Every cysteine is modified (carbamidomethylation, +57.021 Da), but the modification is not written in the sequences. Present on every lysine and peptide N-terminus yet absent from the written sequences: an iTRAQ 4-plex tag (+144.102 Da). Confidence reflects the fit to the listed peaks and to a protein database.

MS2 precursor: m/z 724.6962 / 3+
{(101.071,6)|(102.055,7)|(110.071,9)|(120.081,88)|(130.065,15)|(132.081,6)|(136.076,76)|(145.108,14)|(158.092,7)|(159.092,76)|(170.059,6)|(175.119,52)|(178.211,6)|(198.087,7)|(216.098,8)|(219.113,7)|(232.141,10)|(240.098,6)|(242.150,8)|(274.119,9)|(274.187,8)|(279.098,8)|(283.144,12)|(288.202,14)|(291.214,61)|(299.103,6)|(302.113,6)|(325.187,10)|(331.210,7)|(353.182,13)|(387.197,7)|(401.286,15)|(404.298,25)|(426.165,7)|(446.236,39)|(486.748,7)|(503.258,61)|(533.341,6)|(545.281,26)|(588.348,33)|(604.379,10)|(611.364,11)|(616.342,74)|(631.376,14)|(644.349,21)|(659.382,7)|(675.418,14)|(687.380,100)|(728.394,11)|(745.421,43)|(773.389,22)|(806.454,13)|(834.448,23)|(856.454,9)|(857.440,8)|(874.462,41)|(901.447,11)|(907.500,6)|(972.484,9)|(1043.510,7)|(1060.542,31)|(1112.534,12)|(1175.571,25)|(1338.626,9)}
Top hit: SVN[Deamidated]GLAFYDWENTELIR
Match probability: 0.99
Formula: C96[13C]3H146N23[15N]O31
Calculated mass: 2171.0657 Da
Precursor error: +0.5 ppm
Protein: Coatomer subunit beta' (Copb2, O55029)
Residues: 443-459
Taxon: Mus musculus
Measured neutral mass: 2171.067 Da
Stretches of unproven order: T13-E14
Annotated peaks: 102.055 -> imm. E, 120.081 -> imm. F, 136.076 -> imm. Y, 145.108 -> cleaved tag, 158.092 -> y1-NH3, 159.092 -> imm. W, 175.119 -> y1, 198.087 -> internal-NT-H2O, 216.098 -> internal-NT, 219.113 -> internal-AF, 232.141 -> b1, 242.150 -> internal-GLA, 274.119 -> internal-DW-CO, 279.098 -> internal-YD, 288.202 -> y2, 302.113 -> internal-DW, 331.210 -> b2, 401.286 -> y3, 426.165 -> internal-FYD, 446.236 -> b3, 503.258 -> b4, 588.348 -> a5, 616.342 -> b5, 631.376 -> y5, 659.382 -> a6, 687.380 -> b6, 728.394 -> y6-NH3, 745.421 -> y6, 806.454 -> a7, 834.448 -> b7, 856.454 -> y7-H2O, 857.440 -> y7-NH3, 874.462 -> y7, 1043.510 -> y8-NH3, 1060.542 -> y8, 1112.534 -> b9, 1175.571 -> y9, 1338.626 -> y10

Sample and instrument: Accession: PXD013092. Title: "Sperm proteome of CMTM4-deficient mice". Species sampled: Mus musculus. Experimental condition: material: sperm; itraq mix: Cmtm4 knockout and wild type. Enzyme: trypsin. The instrument was Q Exactive.